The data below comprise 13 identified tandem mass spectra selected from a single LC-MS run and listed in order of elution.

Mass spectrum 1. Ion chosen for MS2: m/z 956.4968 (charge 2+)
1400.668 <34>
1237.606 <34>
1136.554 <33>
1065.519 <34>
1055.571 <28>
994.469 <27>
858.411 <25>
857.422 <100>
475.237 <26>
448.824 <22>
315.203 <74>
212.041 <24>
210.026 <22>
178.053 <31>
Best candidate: LKAAQYTAAHPGEVC[Carbamidomethyl]PAK, probability 90%
Annotation:
1400.668 <34> y13
1237.606 <34> y12
1136.554 <33> y11
1065.519 <34> y10
1055.571 <28> b10
994.469 <27> y9
858.411 <25> n/a
857.422 <100> y8
475.237 <26> y4
448.824 <22> n/a
315.203 <74> y3
212.041 <24> n/a
210.026 <22> n/a
178.053 <31> n/a

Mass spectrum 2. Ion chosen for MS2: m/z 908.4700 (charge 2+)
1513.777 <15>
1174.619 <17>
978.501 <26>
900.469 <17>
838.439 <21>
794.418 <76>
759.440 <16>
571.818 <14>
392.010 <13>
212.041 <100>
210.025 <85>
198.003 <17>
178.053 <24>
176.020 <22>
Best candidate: IDREQPVPLSYSQQR, probability 90%
Annotation:
1513.777 <15> b13
1174.619 <17> y10
978.501 <26> y8
900.469 <17> n/a
838.439 <21> b7
794.418 <76> y13²⁺
759.440 <16> n/a
571.818 <14> n/a
392.010 <13> n/a
212.041 <100> n/a
210.025 <85> n/a
198.003 <17> n/a
178.053 <24> n/a
176.020 <22> n/a

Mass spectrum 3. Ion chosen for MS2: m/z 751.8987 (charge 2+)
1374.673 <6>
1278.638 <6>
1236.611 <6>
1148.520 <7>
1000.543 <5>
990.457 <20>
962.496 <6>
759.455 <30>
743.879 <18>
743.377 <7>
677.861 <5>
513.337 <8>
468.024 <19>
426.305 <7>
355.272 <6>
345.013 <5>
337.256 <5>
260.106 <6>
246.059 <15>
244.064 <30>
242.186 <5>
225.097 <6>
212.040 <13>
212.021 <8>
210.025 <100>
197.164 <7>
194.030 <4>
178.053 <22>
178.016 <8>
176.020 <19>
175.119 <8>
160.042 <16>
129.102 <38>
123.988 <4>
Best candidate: KLIASPTDKAAEQM, probability 90%
Annotation:
1374.673 <6> y13
1278.638 <6> n/a
1236.611 <6> n/a
1148.520 <7> y11
1000.543 <5> n/a
990.457 <20> y9
962.496 <6> n/a
759.455 <30> n/a
743.879 <18> n/a
743.377 <7> p-NH3²⁺
677.861 <5> n/a
513.337 <8> b5
468.024 <19> n/a
426.305 <7> b4
355.272 <6> b3
345.013 <5> n/a
337.256 <5> b3-H2O
260.106 <6> y2-H2O
246.059 <15> n/a
244.064 <30> n/a
242.186 <5> b2
225.097 <6> n/a
212.040 <13> n/a
212.021 <8> n/a
210.025 <100> n/a
197.164 <7> n/a
194.030 <4> n/a
178.053 <22> n/a
178.016 <8> n/a
176.020 <19> n/a
175.119 <8> n/a
160.042 <16> n/a
129.102 <38> n/a
123.988 <4> n/a

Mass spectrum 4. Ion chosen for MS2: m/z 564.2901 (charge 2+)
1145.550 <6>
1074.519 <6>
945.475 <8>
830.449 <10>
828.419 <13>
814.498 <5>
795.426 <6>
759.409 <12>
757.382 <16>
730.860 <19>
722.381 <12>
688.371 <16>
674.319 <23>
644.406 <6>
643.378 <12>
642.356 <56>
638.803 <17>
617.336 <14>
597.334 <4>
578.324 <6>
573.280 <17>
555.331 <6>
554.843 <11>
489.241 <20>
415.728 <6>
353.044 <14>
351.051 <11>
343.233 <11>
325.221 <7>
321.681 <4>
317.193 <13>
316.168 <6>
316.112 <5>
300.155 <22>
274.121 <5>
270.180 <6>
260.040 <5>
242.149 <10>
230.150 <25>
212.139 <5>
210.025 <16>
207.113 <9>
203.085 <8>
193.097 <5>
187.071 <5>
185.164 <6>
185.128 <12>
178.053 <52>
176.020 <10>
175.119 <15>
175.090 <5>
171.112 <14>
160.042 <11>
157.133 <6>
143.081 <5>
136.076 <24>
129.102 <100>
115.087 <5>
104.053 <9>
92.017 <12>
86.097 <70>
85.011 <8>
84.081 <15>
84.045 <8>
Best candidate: ADLADPEGLAR, probability 99%
Annotation:
1145.550 <6> n/a
1074.519 <6> n/a
945.475 <8> n/a
830.449 <10> n/a
828.419 <13> y8
814.498 <5> n/a
795.426 <6> n/a
759.409 <12> n/a
757.382 <16> y7
730.860 <19> n/a
722.381 <12> n/a
688.371 <16> n/a
674.319 <23> n/a
644.406 <6> n/a
643.378 <12> n/a
642.356 <56> y6
638.803 <17> n/a
617.336 <14> n/a
597.334 <4> n/a
578.324 <6> n/a
573.280 <17> n/a
555.331 <6> n/a
554.843 <11> n/a
489.241 <20> n/a
415.728 <6> n/a
353.044 <14> n/a
351.051 <11> n/a
343.233 <11> n/a
325.221 <7> n/a
321.681 <4> y6²⁺
317.193 <13> n/a
316.168 <6> n/a
316.112 <5> n/a
300.155 <22> b3
274.121 <5> n/a
270.180 <6> n/a
260.040 <5> n/a
242.149 <10> internal-GLA
230.150 <25> n/a
212.139 <5> n/a
210.025 <16> n/a
207.113 <9> n/a
203.085 <8> n/a
193.097 <5> n/a
187.071 <5> b2
185.164 <6> n/a
185.128 <12> n/a
178.053 <52> n/a
176.020 <10> n/a
175.119 <15> y1
175.090 <5> n/a
171.112 <14> n/a
160.042 <11> n/a
157.133 <6> n/a
143.081 <5> n/a
136.076 <24> n/a
129.102 <100> n/a
115.087 <5> n/a
104.053 <9> n/a
92.017 <12> n/a
86.097 <70> immonium L/I
85.011 <8> n/a
84.081 <15> n/a
84.045 <8> immonium E-H2O

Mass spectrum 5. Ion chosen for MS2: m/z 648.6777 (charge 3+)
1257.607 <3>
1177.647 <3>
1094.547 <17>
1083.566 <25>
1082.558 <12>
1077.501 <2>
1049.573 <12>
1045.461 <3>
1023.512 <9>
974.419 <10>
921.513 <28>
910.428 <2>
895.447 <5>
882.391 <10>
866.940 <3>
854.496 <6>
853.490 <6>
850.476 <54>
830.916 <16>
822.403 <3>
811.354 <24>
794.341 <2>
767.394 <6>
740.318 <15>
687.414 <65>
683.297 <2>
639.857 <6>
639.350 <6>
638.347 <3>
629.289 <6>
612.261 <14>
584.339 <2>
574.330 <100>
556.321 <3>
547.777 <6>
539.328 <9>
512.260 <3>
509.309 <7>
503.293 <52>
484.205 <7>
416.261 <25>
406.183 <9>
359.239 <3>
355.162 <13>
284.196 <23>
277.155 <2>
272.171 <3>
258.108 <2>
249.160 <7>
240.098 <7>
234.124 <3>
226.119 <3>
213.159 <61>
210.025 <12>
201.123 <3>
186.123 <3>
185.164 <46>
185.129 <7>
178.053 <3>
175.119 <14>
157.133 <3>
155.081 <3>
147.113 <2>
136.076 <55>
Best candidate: VLAPGAEEQQAYLASGAIR, probability 99%
Annotation:
1257.607 <3> b12
1177.647 <3> n/a
1094.547 <17> b11
1083.566 <25> n/a
1082.558 <12> n/a
1077.501 <2> n/a
1049.573 <12> y10
1045.461 <3> n/a
1023.512 <9> b10
974.419 <10> n/a
921.513 <28> y9
910.428 <2> n/a
895.447 <5> b9
882.391 <10> n/a
866.940 <3> n/a
854.496 <6> n/a
853.490 <6> n/a
850.476 <54> y8
830.916 <16> y16²⁺
822.403 <3> y16-NH3²⁺
811.354 <24> n/a
794.341 <2> n/a
767.394 <6> b8
740.318 <15> n/a
687.414 <65> y7
683.297 <2> n/a
639.857 <6> n/a
639.350 <6> n/a
638.347 <3> b7
629.289 <6> n/a
612.261 <14> internal-PGAEEQ
584.339 <2> n/a
574.330 <100> y6
556.321 <3> y6-H2O
547.777 <6> n/a
539.328 <9> n/a
512.260 <3> n/a
509.309 <7> b6
503.293 <52> y5
484.205 <7> internal-PGAEE
416.261 <25> y4
406.183 <9> n/a
359.239 <3> y3
355.162 <13> internal-PGAE
284.196 <23> b3
277.155 <2> internal-YL
272.171 <3> n/a
258.108 <2> internal-EQ
249.160 <7> internal-YL-CO
240.098 <7> internal-EQ-H2O
234.124 <3> n/a
226.119 <3> internal-APG
213.159 <61> b2
210.025 <12> n/a
201.123 <3> n/a
186.123 <3> n/a
185.164 <46> a2
185.129 <7> internal-LA
178.053 <3> n/a
175.119 <14> y1
157.133 <3> internal-LA-CO
155.081 <3> internal-PG
147.113 <2> n/a
136.076 <55> immonium Y

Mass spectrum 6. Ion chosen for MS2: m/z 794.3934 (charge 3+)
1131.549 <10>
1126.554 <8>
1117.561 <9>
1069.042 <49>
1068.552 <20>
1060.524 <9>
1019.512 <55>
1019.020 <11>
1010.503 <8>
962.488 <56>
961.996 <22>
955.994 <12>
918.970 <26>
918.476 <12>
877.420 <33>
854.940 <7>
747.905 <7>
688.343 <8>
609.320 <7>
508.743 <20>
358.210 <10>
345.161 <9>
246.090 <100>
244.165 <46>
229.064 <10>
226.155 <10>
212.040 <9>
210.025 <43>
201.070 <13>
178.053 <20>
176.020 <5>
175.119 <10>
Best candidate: MNVNSGAVDRVTFIGNYNANPK, probability 90%
Annotation:
1131.549 <10> n/a
1126.554 <8> n/a
1117.561 <9> n/a
1069.042 <49> n/a
1068.552 <20> y20²⁺
1060.524 <9> n/a
1019.512 <55> n/a
1019.020 <11> y19²⁺
1010.503 <8> y19-NH3²⁺
962.488 <56> n/a
961.996 <22> y18²⁺
955.994 <12> n/a
918.970 <26> n/a
918.476 <12> y17²⁺
877.420 <33> y8
854.940 <7> n/a
747.905 <7> n/a
688.343 <8> n/a
609.320 <7> n/a
508.743 <20> n/a
358.210 <10> y3
345.161 <9> b3
246.090 <100> b2
244.165 <46> y2
229.064 <10> b2-NH3
226.155 <10> y2-H2O
212.040 <9> n/a
210.025 <43> n/a
201.070 <13> n/a
178.053 <20> n/a
176.020 <5> n/a
175.119 <10> n/a

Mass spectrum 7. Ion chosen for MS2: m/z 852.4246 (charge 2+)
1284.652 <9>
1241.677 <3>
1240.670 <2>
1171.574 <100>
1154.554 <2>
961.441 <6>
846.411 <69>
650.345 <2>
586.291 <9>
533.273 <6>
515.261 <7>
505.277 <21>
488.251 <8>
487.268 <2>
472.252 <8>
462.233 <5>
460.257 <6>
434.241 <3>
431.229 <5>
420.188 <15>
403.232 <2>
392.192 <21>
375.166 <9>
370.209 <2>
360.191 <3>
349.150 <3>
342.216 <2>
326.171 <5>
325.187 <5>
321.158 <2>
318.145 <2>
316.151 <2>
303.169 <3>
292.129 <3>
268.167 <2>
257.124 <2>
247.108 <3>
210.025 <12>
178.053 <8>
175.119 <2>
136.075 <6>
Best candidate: AGAGYLPLDPNYPAER, probability 90%
Annotation:
1284.652 <9> y11
1241.677 <3> n/a
1240.670 <2> n/a
1171.574 <100> y10
1154.554 <2> y10-NH3
961.441 <6> y8
846.411 <69> y7
650.345 <2> n/a
586.291 <9> y10²⁺
533.273 <6> b6
515.261 <7> b6-H2O
505.277 <21> a6
488.251 <8> n/a
487.268 <2> n/a
472.252 <8> y4
462.233 <5> n/a
460.257 <6> n/a
434.241 <3> n/a
431.229 <5> internal-GYLP
420.188 <15> b5
403.232 <2> n/a
392.192 <21> a5
375.166 <9> internal-PNY
370.209 <2> n/a
360.191 <3> n/a
349.150 <3> internal-GAGY
342.216 <2> n/a
326.171 <5> internal-PLD
325.187 <5> n/a
321.158 <2> n/a
318.145 <2> n/a
316.151 <2> n/a
303.169 <3> n/a
292.129 <3> internal-AGY
268.167 <2> n/a
257.124 <2> b4
247.108 <3> n/a
210.025 <12> n/a
178.053 <8> n/a
175.119 <2> y1
136.075 <6> immonium Y

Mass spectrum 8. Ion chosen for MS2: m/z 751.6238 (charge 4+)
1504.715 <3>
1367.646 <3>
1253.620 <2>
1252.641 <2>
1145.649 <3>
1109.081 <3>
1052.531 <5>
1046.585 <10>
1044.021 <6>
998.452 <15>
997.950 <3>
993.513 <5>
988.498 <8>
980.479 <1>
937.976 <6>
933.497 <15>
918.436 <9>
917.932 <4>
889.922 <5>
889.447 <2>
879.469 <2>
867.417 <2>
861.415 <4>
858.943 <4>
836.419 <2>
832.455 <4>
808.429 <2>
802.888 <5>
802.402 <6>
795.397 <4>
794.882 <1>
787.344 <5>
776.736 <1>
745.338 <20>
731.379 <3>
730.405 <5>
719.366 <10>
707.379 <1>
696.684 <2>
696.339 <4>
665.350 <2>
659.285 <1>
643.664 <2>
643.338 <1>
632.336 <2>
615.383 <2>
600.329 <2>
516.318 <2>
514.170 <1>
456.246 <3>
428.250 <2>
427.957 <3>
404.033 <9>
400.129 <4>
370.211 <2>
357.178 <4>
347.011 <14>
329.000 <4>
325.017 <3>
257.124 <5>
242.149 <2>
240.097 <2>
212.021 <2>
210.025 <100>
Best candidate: LGAQEC[Carbamidomethyl]QLQTGTLVHDC[Carbamidomethyl]YAKDVIVER, probability 99%
Annotation:
1504.715 <3> y12
1367.646 <3> y11
1253.620 <2> n/a
1252.641 <2> y10
1145.649 <3> n/a
1109.081 <3> y19²⁺
1052.531 <5> y18²⁺
1046.585 <10> n/a
1044.021 <6> y18-NH3²⁺
998.452 <15> n/a
997.950 <3> n/a
993.513 <5> n/a
988.498 <8> y17²⁺
980.479 <1> n/a
937.976 <6> y16²⁺
933.497 <15> n/a
918.436 <9> n/a
917.932 <4> n/a
889.922 <5> n/a
889.447 <2> n/a
879.469 <2> n/a
867.417 <2> b16-H2O²⁺
861.415 <4> n/a
858.943 <4> y14²⁺
836.419 <2> n/a
832.455 <4> n/a
808.429 <2> n/a
802.888 <5> n/a
802.402 <6> y13²⁺
795.397 <4> n/a
794.882 <1> n/a
787.344 <5> b7
776.736 <1> n/a
745.338 <20> n/a
731.379 <3> n/a
730.405 <5> y6
719.366 <10> n/a
707.379 <1> n/a
696.684 <2> n/a
696.339 <4> n/a
665.350 <2> n/a
659.285 <1> b6
643.664 <2> n/a
643.338 <1> n/a
632.336 <2> n/a
615.383 <2> y5
600.329 <2> n/a
516.318 <2> y4
514.170 <1> n/a
456.246 <3> n/a
428.250 <2> n/a
427.957 <3> n/a
404.033 <9> n/a
400.129 <4> n/a
370.211 <2> b4
357.178 <4> n/a
347.011 <14> n/a
329.000 <4> n/a
325.017 <3> n/a
257.124 <5> n/a
242.149 <2> b3
240.097 <2> n/a
212.021 <2> n/a
210.025 <100> n/a

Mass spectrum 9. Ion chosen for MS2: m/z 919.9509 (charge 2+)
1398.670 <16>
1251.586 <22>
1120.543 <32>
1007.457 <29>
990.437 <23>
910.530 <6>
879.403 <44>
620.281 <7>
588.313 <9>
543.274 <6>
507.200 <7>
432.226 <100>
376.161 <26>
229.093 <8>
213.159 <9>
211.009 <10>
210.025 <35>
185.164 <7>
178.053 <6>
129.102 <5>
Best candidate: VINNFMIQGGGFEPGMK, probability 90%
Annotation:
1398.670 <16> y13
1251.586 <22> y12
1120.543 <32> y11
1007.457 <29> y10
990.437 <23> y10-NH3
910.530 <6> n/a
879.403 <44> y9
620.281 <7> n/a
588.313 <9> b5
543.274 <6> n/a
507.200 <7> internal-NNFM
432.226 <100> y4
376.161 <26> internal-NNF
229.093 <8> internal-NN
213.159 <9> b2
211.009 <10> n/a
210.025 <35> n/a
185.164 <7> a2
178.053 <6> n/a
129.102 <5> y1-H2O

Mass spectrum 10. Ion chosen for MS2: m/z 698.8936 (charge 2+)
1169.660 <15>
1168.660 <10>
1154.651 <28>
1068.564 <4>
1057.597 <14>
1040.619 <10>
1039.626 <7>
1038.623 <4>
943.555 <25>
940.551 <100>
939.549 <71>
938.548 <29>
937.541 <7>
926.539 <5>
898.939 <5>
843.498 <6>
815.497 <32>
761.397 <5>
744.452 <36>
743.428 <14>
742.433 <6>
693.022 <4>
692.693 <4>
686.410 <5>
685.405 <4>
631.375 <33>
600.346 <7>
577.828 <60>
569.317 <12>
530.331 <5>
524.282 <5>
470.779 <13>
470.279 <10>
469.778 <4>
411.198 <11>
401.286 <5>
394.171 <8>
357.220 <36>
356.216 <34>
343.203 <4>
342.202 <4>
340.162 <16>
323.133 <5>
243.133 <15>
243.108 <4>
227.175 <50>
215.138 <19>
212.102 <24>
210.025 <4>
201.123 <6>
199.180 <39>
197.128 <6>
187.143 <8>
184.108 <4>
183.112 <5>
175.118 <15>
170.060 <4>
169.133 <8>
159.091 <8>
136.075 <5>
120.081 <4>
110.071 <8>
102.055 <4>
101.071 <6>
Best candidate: LEPNQAITELLR, probability 99%
Annotation:
1169.660 <15> n/a
1168.660 <10> n/a
1154.651 <28> y10
1068.564 <4> n/a
1057.597 <14> y9
1040.619 <10> n/a
1039.626 <7> n/a
1038.623 <4> n/a
943.555 <25> y8
940.551 <100> n/a
939.549 <71> n/a
938.548 <29> n/a
937.541 <7> n/a
926.539 <5> n/a
898.939 <5> n/a
843.498 <6> n/a
815.497 <32> y7
761.397 <5> n/a
744.452 <36> n/a
743.428 <14> n/a
742.433 <6> n/a
693.022 <4> n/a
692.693 <4> n/a
686.410 <5> n/a
685.405 <4> n/a
631.375 <33> y5
600.346 <7> n/a
577.828 <60> y10²⁺
569.317 <12> y10-NH3²⁺
530.331 <5> y4
524.282 <5> internal-PNQAI
470.779 <13> n/a
470.279 <10> n/a
469.778 <4> n/a
411.198 <11> internal-PNQA
401.286 <5> y3
394.171 <8> n/a
357.220 <36> n/a
356.216 <34> internal-ELL
343.203 <4> n/a
342.202 <4> n/a
340.162 <16> internal-PNQ
323.133 <5> n/a
243.133 <15> b2
243.108 <4> n/a
227.175 <50> n/a
215.138 <19> a2
212.102 <24> n/a
210.025 <4> n/a
201.123 <6> n/a
199.180 <39> n/a
197.128 <6> n/a
187.143 <8> n/a
184.108 <4> n/a
183.112 <5> n/a
175.118 <15> y1
170.060 <4> n/a
169.133 <8> n/a
159.091 <8> n/a
136.075 <5> n/a
120.081 <4> n/a
110.071 <8> n/a
102.055 <4> immonium E
101.071 <6> immonium Q

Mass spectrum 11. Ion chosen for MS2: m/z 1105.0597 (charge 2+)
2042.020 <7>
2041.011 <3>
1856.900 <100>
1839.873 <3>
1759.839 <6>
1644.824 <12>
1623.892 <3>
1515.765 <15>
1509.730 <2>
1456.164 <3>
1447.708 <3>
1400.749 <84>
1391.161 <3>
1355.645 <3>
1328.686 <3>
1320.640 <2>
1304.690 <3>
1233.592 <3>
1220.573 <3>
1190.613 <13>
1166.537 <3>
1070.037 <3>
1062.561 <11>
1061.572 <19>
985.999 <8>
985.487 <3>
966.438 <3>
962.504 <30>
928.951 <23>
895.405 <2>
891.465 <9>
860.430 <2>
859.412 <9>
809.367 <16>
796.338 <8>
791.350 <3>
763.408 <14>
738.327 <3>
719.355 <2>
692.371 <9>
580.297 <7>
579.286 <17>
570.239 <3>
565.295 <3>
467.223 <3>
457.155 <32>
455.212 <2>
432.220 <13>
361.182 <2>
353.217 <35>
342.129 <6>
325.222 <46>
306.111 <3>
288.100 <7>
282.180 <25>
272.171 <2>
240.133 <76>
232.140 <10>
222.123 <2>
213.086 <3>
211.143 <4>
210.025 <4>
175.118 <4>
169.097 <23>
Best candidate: APALPDEDPLEVAQALFAEGR, probability 99%
Annotation:
2042.020 <7> n/a
2041.011 <3> y19
1856.900 <100> y17
1839.873 <3> y17-NH3
1759.839 <6> y16
1644.824 <12> y15
1623.892 <3> n/a
1515.765 <15> y14
1509.730 <2> n/a
1456.164 <3> n/a
1447.708 <3> n/a
1400.749 <84> y13
1391.161 <3> n/a
1355.645 <3> n/a
1328.686 <3> n/a
1320.640 <2> n/a
1304.690 <3> n/a
1233.592 <3> n/a
1220.573 <3> n/a
1190.613 <13> y11
1166.537 <3> n/a
1070.037 <3> n/a
1062.561 <11> n/a
1061.572 <19> y10
985.999 <8> n/a
985.487 <3> y18²⁺
966.438 <3> n/a
962.504 <30> y9
928.951 <23> y17²⁺
895.405 <2> n/a
891.465 <9> y8
860.430 <2> n/a
859.412 <9> n/a
809.367 <16> b8
796.338 <8> n/a
791.350 <3> b8-H2O
763.408 <14> y7
738.327 <3> n/a
719.355 <2> n/a
692.371 <9> y6
580.297 <7> n/a
579.286 <17> y5
570.239 <3> n/a
565.295 <3> b6
467.223 <3> n/a
457.155 <32> internal-PDED
455.212 <2> internal-LPDE
432.220 <13> y4
361.182 <2> y3
353.217 <35> b4
342.129 <6> internal-PDE
325.222 <46> a4
306.111 <3> n/a
288.100 <7> n/a
282.180 <25> internal-PAL
272.171 <2> n/a
240.133 <76> b3
232.140 <10> y2
222.123 <2> b3-H2O
213.086 <3> internal-PD
211.143 <4> internal-LP
210.025 <4> n/a
175.118 <4> y1
169.097 <23> b2

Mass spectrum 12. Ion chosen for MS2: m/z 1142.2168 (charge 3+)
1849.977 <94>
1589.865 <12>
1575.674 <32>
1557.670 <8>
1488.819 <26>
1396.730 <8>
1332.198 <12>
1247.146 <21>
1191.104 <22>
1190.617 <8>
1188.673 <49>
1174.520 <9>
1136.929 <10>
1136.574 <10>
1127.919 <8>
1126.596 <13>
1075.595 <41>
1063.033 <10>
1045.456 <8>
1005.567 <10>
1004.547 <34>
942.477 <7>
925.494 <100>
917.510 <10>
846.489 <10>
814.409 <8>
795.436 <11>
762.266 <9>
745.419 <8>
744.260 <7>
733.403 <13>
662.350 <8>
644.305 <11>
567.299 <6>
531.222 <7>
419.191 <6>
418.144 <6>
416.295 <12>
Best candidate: GGEDGSMQGLLEC[Carbamidomethyl]AGIPYTGSGVLASALAMDKLR, probability 90%
Annotation:
1849.977 <94> y18
1589.865 <12> y16
1575.674 <32> b16
1557.670 <8> b16-H2O
1488.819 <26> y15
1396.730 <8> n/a
1332.198 <12> y26²⁺
1247.146 <21> y24²⁺
1191.104 <22> n/a
1190.617 <8> y23²⁺
1188.673 <49> y11
1174.520 <9> b12
1136.929 <10> n/a
1136.574 <10> n/a
1127.919 <8> n/a
1126.596 <13> n/a
1075.595 <41> y10
1063.033 <10> n/a
1045.456 <8> b11
1005.567 <10> n/a
1004.547 <34> y9
942.477 <7> n/a
925.494 <100> y18²⁺
917.510 <10> y8
846.489 <10> y7
814.409 <8> n/a
795.436 <11> y16²⁺
762.266 <9> b8
745.419 <8> n/a
744.260 <7> b8-H2O
733.403 <13> y6
662.350 <8> n/a
644.305 <11> n/a
567.299 <6> n/a
531.222 <7> n/a
419.191 <6> internal-PYTG
418.144 <6> n/a
416.295 <12> y3

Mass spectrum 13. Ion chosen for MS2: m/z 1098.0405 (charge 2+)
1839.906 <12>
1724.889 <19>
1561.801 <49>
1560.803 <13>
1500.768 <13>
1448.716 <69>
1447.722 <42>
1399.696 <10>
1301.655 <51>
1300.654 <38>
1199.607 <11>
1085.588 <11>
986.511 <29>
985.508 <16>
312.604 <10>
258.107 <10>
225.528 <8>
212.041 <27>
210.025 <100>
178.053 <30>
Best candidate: GAEVDYLFTDVSSYFLAAAR, probability 90%
Annotation:
1839.906 <12> n/a
1724.889 <19> n/a
1561.801 <49> n/a
1560.803 <13> y14
1500.768 <13> n/a
1448.716 <69> y13+i
1447.722 <42> y13
1399.696 <10> n/a
1301.655 <51> y12+i
1300.654 <38> y12
1199.607 <11> y11
1085.588 <11> n/a
986.511 <29> n/a
985.508 <16> y9
312.604 <10> n/a
258.107 <10> b3
225.528 <8> n/a
212.041 <27> n/a
210.025 <100> n/a
178.053 <30> n/a

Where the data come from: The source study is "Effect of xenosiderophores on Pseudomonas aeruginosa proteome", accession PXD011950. Organism of origin: Pseudomonas aeruginosa PAO1. Cells lysed by sonication; protein precipitated with ammonium acetate in methanol, reduced, alkylated and digested with trypsin; nanoLC-MS/MS on an EASY-nLC 1000 with a Q Exactive Plus, label-free shotgun proteomics. Conditions of this sample: strain: PAO1; material: cell lysate; medium: iron-starvation medium. The enzyme used for digestion was trypsin.